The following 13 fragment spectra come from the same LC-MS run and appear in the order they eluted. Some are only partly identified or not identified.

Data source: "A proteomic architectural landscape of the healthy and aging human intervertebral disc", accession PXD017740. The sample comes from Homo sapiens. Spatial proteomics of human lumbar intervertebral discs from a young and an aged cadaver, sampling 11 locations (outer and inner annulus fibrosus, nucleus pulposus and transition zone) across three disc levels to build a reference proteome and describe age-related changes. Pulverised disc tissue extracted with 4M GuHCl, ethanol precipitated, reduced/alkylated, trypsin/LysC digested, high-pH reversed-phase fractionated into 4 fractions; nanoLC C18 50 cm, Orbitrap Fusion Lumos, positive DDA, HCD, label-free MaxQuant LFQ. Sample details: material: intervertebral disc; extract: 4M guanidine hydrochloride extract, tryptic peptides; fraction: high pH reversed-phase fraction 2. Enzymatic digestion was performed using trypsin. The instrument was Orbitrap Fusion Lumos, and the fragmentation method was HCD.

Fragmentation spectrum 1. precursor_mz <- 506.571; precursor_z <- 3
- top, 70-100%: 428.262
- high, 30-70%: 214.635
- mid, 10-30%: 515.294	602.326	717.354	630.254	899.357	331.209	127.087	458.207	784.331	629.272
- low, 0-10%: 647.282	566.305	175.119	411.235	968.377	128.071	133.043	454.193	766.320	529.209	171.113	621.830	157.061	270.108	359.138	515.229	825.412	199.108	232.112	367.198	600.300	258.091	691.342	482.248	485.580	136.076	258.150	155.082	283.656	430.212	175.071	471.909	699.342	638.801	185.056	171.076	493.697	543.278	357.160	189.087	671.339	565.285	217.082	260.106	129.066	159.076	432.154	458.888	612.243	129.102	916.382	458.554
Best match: no reliable match

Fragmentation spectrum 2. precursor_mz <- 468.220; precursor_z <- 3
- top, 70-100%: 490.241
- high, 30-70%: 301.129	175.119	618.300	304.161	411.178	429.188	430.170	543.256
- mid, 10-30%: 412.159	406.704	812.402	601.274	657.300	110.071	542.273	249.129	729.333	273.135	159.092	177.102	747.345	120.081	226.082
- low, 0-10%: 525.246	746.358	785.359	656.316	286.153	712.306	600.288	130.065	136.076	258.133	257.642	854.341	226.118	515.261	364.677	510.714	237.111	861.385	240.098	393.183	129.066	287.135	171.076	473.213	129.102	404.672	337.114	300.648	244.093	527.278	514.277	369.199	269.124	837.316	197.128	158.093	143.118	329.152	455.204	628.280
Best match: HYQIN[Deamidated]QQWER (prob. 0.90)
Peak labels: 110.071 -> immonium H | 136.076 -> immonium Y | 158.093 -> y1-NH3 | 159.092 -> immonium W | 175.119 -> y1 | 237.111 -> y3-NH3++ | 244.093 -> internal N[Deamidated]Q | 273.135 -> a2 | 286.153 -> y2-H2O | 287.135 -> y2-NH3 | 300.648 -> y4-H2O++ | 301.129 -> b2 | 304.161 -> y2 | 329.152 -> b5++ | 364.677 -> y5-H2O++ | 393.183 -> b6++ | 411.178 -> b3-H2O | 412.159 -> b3-NH3 | 429.188 -> b3 | 473.213 -> y3-NH3 | 490.241 -> y3 | 514.277 -> a4 | 525.246 -> b4-NH3 | 542.273 -> b4 | 543.256 -> y8-NH3++ | 600.288 -> y4-H2O | 601.274 -> y4-NH3 | 618.300 -> y4 | 657.300 -> b5 | 729.333 -> y5-NH3 | 746.358 -> y5 | 785.359 -> b6 | 861.385 -> y6

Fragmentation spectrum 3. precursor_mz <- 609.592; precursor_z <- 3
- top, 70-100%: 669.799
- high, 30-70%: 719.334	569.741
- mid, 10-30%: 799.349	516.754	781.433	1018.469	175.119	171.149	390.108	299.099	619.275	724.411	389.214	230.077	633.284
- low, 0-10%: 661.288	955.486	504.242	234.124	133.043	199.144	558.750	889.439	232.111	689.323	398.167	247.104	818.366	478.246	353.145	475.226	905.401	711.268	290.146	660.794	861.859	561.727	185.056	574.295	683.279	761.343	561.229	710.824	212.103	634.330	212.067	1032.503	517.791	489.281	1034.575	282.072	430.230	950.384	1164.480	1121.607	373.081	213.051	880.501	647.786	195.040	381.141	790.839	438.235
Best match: none found

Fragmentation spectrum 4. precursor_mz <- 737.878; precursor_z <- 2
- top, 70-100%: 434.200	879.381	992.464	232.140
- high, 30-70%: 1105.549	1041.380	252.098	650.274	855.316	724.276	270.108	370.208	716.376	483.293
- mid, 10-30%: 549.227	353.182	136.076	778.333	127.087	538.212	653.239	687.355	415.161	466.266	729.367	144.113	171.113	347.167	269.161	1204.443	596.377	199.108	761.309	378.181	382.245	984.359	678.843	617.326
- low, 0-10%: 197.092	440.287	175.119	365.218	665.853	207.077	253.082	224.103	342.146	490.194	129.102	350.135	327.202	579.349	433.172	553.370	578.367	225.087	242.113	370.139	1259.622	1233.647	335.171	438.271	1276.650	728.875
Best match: [Carbamyl]-TPKLLTQTDSDGR (prob. 0.80); or TPK[Carbamyl]LLTQTDSDGR (prob. 0.05)
Localization is not certain.
Peak labels (top candidate): 175.119 -> y1 | 224.103 -> b2-H2O | 232.140 -> y2 | 242.113 -> b2 | 347.167 -> y3 | 353.182 -> b3-NH3 | 370.208 -> b3 | 434.200 -> y4 | 466.266 -> b4-NH3 | 483.293 -> b4 | 549.227 -> y5 | 553.370 -> internal PKLLT | 578.367 -> b5-H2O | 579.349 -> b5-NH3 | 596.377 -> b5 | 617.326 -> y11++ | 650.274 -> y6 | 665.853 -> y12++ | 728.875 -> p-H2O++ | 729.367 -> p-NH3++ | 761.309 -> y7-NH3 | 778.333 -> y7 | 879.381 -> y8 | 992.464 -> y9 | 1105.549 -> y10 | 1233.647 -> y11

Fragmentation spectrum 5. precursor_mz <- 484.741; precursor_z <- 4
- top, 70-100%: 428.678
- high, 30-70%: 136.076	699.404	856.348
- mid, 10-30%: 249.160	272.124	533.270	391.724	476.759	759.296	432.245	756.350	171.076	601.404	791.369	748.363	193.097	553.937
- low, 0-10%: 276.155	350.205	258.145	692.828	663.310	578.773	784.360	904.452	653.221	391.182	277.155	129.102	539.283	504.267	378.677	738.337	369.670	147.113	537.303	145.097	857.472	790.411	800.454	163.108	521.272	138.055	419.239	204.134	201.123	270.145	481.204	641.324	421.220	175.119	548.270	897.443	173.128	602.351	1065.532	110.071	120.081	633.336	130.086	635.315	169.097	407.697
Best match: YLYLRN[Deamidated]N[Deamidated]QIDHIDEK (prob. 0.50); or YLYLRNN[Deamidated]Q[Deamidated]IDHIDEK (prob. 0.20); or YLYLRN[Deamidated]NQ[Deamidated]IDHIDEK (prob. 0.20)
Localization is not certain.
Peak labels (top candidate): 110.071 -> immonium H | 129.102 -> y1-H2O | 130.086 -> y1-NH3 | 136.076 -> immonium Y | 147.113 -> y1 | 249.160 -> a2 | 258.145 -> y2-H2O | 276.155 -> y2 | 277.155 -> b2 | 369.670 -> y6-H2O++ | 378.677 -> y6++ | 391.182 -> y3 | 481.204 -> internal DHID | 504.267 -> y4 | 553.937 -> y13+++ | 641.324 -> y5 | 738.337 -> y6-H2O | 756.350 -> y6

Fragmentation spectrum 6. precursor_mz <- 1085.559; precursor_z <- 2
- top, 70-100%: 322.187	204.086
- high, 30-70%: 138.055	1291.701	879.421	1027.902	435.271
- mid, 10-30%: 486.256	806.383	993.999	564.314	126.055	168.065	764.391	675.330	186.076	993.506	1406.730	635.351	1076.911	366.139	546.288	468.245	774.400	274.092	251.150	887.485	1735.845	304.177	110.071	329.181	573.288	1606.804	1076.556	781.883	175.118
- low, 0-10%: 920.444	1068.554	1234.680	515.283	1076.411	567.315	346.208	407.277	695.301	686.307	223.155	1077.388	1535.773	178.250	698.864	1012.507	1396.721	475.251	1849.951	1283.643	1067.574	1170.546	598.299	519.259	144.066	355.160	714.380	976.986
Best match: AIHIQ[Deamidated]AEN[Deamidated]GPHLLVEAEQAK (prob. 0.99)
Peak labels: 110.071 -> immonium H | 223.155 -> internal IH-CO | 251.150 -> internal IH | 304.177 -> b3-H2O | 322.187 -> b3 | 329.181 -> y3-NH3 | 346.208 -> y3 | 407.277 -> a4 | 435.271 -> b4 | 475.251 -> y4 | 546.288 -> y5 | 564.314 -> b5 | 635.351 -> b6 | 675.330 -> y6 | 698.864 -> b13++ | 764.391 -> b7 | 774.400 -> y7 | 879.421 -> b8 | 887.485 -> y8 | 976.986 -> b18++ | 993.506 -> y18++ | 1012.507 -> b19++ | 1076.556 -> p-H2O++ | 1170.546 -> b11 | 1234.680 -> y11 | 1283.643 -> b12 | 1291.701 -> y12 | 1396.721 -> b13 | 1406.730 -> y13 | 1535.773 -> y14 | 1606.804 -> y15 | 1735.845 -> y16

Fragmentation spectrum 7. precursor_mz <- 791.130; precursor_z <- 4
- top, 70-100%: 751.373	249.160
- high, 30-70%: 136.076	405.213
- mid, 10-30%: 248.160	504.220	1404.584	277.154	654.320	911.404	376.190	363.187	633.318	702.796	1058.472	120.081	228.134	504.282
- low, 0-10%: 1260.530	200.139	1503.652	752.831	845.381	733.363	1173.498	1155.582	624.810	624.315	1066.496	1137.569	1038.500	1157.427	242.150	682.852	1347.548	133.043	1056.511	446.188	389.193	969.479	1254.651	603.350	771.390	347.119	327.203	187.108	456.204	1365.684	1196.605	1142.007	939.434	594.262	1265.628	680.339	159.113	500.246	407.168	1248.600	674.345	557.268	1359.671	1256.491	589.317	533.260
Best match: YIQVVYLHN[Deamidated]NNISVVGSSDFC[Carbamidomethyl]PPGHN[Deamidated]TK (prob. 0.40); or YIQVVYLHNNN[Deamidated]ISVVGSSDFC[Carbamidomethyl]PPGHN[Deamidated]TK (prob. 0.30); or YIQVVYLHNN[Deamidated]NISVVGSSDFC[Carbamidomethyl]PPGHN[Deamidated]TK (prob. 0.25)
Localization is not certain.
Peak labels (top candidate): 120.081 -> immonium F | 133.043 -> immonium C(cam) | 136.076 -> immonium Y | 159.113 -> internal SV-CO | 187.108 -> internal SV | 200.139 -> internal QV-CO | 228.134 -> internal QV | 242.150 -> internal IQ | 248.160 -> y2 | 249.160 -> a2 | 277.154 -> b2 | 327.203 -> internal QVV | 347.119 -> internal GSSD | 363.187 -> y3 | 376.190 -> y7++ | 389.193 -> internal PPGH | 405.213 -> b3 | 407.168 -> internal PGHN[Deamidated] | 456.204 -> y8++ | 500.246 -> y4 | 504.220 -> internal PPGHN[Deamidated] | 504.282 -> b4 | 557.268 -> y5 | 603.350 -> b5 | 654.320 -> y6 | 680.339 -> b11++ | 702.796 -> y13++ | 733.363 -> y7-H2O | 751.373 -> y7 | 771.390 -> b13-H2O++ | 845.381 -> y16++ | 911.404 -> y8 | 1058.472 -> y9 | 1142.007 -> y21++ | 1173.498 -> y10 | 1260.530 -> y11 | 1359.671 -> b11 | 1404.584 -> y13 | 1503.652 -> y14

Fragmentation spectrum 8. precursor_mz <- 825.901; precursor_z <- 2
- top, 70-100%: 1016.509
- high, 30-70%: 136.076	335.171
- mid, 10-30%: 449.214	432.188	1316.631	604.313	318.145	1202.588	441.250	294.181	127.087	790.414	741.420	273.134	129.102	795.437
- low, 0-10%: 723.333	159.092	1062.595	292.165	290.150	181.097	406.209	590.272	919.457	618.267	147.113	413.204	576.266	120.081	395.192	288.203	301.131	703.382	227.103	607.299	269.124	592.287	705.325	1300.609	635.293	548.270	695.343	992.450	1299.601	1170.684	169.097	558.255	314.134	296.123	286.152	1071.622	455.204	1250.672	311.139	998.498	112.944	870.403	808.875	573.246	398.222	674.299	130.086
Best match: YK[Carbamyl]NWPESVYFFK (prob. 0.85)
Peak labels: 120.081 -> immonium F | 129.102 -> y1-H2O | 130.086 -> y1-NH3 | 136.076 -> immonium Y | 147.113 -> y1 | 159.092 -> immonium W | 227.103 -> internal PE | 273.134 -> internal NW-CO | 286.152 -> internal K[Carbamyl]N | 294.181 -> y2 | 296.123 -> internal PES-H2O | 301.131 -> internal NW | 311.139 -> internal YF | 314.134 -> internal PES | 318.145 -> b2-NH3 | 335.171 -> b2 | 413.204 -> internal PESV | 432.188 -> b3-NH3 | 441.250 -> y3 | 449.214 -> b3 | 576.266 -> internal PESVY | 604.313 -> y4 | 607.299 -> a4 | 618.267 -> b4-NH3 | 635.293 -> b4 | 703.382 -> y5 | 723.333 -> internal PESVYF | 790.414 -> y6 | 919.457 -> y7 | 998.498 -> y8-H2O | 1016.509 -> y8 | 1202.588 -> y9 | 1299.601 -> y10-NH3 | 1300.609 -> y10-NH3 M+1 | 1316.631 -> y10

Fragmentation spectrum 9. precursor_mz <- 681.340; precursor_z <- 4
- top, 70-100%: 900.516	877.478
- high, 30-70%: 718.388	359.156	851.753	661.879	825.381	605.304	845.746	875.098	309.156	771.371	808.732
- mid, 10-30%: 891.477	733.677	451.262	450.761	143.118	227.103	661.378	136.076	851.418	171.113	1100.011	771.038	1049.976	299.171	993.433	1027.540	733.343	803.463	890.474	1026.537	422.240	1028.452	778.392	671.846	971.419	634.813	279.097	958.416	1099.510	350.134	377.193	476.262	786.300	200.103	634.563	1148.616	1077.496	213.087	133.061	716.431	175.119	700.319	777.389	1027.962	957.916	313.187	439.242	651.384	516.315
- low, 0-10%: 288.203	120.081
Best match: VAQLIVIASDETPC[Carbamidomethyl]NPVPESYLIR and a calcium ion in place of two protons (+37.947 Da), position not fixed by the fragments (prob. 0.40)
Peak labels: 136.076 -> immonium Y | 143.118 -> a2 | 171.113 -> b2 | 175.119 -> y1 | 288.203 -> y2 | 299.171 -> b3 | 439.242 -> y7++ | 651.384 -> y5 | 877.478 -> y7 | 957.916 -> y16++ | 958.416 -> y16++ M+1 | 993.433 -> y17++ | 1049.976 -> y18++ | 1099.510 -> y19++ | 1100.011 -> y19++ M+1

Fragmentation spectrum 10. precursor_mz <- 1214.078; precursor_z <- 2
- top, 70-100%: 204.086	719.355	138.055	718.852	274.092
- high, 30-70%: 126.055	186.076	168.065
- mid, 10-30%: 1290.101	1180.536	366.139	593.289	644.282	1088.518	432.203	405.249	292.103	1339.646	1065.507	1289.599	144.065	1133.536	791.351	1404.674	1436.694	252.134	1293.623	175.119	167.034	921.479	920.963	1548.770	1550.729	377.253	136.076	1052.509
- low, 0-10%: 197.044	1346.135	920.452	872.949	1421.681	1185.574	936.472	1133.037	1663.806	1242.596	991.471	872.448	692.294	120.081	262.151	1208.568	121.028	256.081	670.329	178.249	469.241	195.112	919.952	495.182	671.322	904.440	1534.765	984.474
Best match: M[Oxidation]LN[Deamidated]TSSLLEQLN[Deamidated]EQFNWVSR (prob. 0.85)
Peak labels: 120.081 -> immonium F | 175.119 -> y1 | 262.151 -> y2 | 936.472 -> y7 | 1065.507 -> y8 | 1180.536 -> y9 | 1293.623 -> y10 | 1421.681 -> y11 | 1550.729 -> y12 | 1663.806 -> y13

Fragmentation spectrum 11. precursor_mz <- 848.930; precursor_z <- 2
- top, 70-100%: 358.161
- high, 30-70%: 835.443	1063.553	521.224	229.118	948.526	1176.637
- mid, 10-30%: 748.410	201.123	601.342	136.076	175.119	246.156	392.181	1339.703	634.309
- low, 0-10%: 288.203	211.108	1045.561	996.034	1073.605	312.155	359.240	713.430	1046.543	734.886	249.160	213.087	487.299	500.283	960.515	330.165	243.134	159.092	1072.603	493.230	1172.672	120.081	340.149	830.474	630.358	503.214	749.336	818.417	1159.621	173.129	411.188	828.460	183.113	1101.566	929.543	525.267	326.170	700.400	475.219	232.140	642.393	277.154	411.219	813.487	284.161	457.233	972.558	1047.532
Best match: [Formyl]-SLEYLDLSFNQIAR (prob. 0.85)
Peak labels: 120.081 -> immonium F | 136.076 -> immonium Y | 175.119 -> y1 | 201.123 -> a2 | 211.108 -> b2-H2O | 229.118 -> b2 | 243.134 -> internal LE | 246.156 -> y2 | 249.160 -> internal YL-CO | 277.154 -> internal YL | 330.165 -> a3 | 340.149 -> b3-H2O | 358.161 -> b3 | 359.240 -> y3 | 392.181 -> internal YLD | 487.299 -> y4 | 493.230 -> a4 | 503.214 -> b4-H2O | 521.224 -> b4 | 601.342 -> y5 | 634.309 -> b5 | 748.410 -> y6 | 749.336 -> b6 | 818.417 -> y7-NH3 | 835.443 -> y7 | 948.526 -> y8 | 1063.553 -> y9 | 1159.621 -> y10-NH3 | 1176.637 -> y10 | 1339.703 -> y11

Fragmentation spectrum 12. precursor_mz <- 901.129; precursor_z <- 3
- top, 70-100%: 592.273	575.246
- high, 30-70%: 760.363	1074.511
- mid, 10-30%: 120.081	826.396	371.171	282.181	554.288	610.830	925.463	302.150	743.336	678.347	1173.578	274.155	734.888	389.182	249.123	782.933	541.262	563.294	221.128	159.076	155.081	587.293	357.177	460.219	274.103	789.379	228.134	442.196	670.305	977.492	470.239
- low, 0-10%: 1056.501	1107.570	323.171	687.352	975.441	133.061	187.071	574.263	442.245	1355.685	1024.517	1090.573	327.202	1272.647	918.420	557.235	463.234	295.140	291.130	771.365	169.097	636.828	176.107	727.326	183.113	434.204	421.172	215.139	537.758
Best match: FTPSEQVEGVVVTLVNLEPAPGFSAN (prob. 0.90)
Peak labels: 120.081 -> immonium F | 133.061 -> y1 | 155.081 -> internal PG | 159.076 -> internal SA | 169.097 -> internal PA | 187.071 -> y2-NH3 | 215.139 -> internal TL | 221.128 -> a2 | 228.134 -> internal QV | 249.123 -> b2 | 274.103 -> y3-NH3 | 291.130 -> y3 | 302.150 -> internal PGF | 323.171 -> internal PAPG | 327.202 -> internal LVN | 357.177 -> internal EQV | 389.182 -> internal PGFS | 421.172 -> y4-NH3 | 442.196 -> internal PSEQ | 460.219 -> internal PGFSA | 470.239 -> internal PAPGF | 541.262 -> internal PSEQV | 574.263 -> y6-H2O | 575.246 -> y6-NH3 | 592.273 -> y6 | 670.305 -> internal PSEQVE | 743.336 -> y8-NH3 | 760.363 -> y8 | 771.365 -> b7-H2O | 789.379 -> b7 | 918.420 -> b8 | 975.441 -> b9 | 1056.501 -> b10-H2O | 1074.511 -> b10 | 1173.578 -> b11 | 1272.647 -> b12 | 1355.685 -> b13-H2O

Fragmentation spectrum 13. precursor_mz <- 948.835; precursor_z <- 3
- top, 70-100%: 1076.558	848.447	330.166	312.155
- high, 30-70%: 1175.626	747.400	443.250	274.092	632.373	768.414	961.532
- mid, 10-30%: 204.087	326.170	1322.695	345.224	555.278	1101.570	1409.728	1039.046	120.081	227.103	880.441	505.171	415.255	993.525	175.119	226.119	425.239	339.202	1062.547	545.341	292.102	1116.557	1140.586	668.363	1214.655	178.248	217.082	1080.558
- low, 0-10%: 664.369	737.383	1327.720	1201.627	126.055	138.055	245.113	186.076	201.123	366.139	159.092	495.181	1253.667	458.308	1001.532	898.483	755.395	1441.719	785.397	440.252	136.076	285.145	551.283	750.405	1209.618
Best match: DTIIPEVPQLTDLSFVDITDSSIGLR (prob. 0.99)
Peak labels: 120.081 -> immonium F | 175.119 -> y1 | 201.123 -> internal LS | 217.082 -> b2 | 226.119 -> internal PQ | 227.103 -> internal PE | 312.155 -> b3-H2O | 326.170 -> internal PEV | 330.166 -> b3 | 339.202 -> internal PQL | 345.224 -> y3 | 415.255 -> a4 | 425.239 -> b4-H2O | 440.252 -> internal PQLT | 443.250 -> b4 | 458.308 -> y4 | 545.341 -> y5 | 551.283 -> internal PEVPQ | 555.278 -> internal PQLTD | 632.373 -> y6 | 664.369 -> internal PEVPQL | 668.363 -> internal PQLTDL | 747.400 -> y7 | 750.405 -> b7-H2O | 768.414 -> b7 | 848.447 -> y8 | 961.532 -> y9 | 993.525 -> b9 | 1039.046 -> y19++ | 1076.558 -> y10 | 1175.626 -> y11 | 1201.627 -> y22++ | 1322.695 -> b12 | 1409.728 -> y13